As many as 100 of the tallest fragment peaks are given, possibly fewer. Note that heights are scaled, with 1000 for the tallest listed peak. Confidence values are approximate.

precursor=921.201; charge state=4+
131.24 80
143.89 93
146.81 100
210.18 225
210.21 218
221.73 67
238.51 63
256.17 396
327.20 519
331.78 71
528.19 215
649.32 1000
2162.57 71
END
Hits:
1. AALAIGADGVMAEVHPDPSVALSDSAQQM(ox)AIPEFEK: speculative, 30%
2. AALAIGADGVM(ox)AEVHPDPSVALSDSAQQMAIPEFEK: speculative, 25%
Localization is not certain.
Assignments, taking the likeliest candidate: y5 at 649.32; b3 at 256.17; b4 at 327.20

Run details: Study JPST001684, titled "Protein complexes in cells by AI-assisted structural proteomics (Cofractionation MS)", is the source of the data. Sample species: Bacillus subtilis subsp. subtilis str. 168. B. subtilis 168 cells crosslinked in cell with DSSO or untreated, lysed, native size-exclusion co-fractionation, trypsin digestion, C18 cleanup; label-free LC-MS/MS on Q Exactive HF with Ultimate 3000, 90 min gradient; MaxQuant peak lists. Experimental condition: strain: 168. The protease here was trypsin.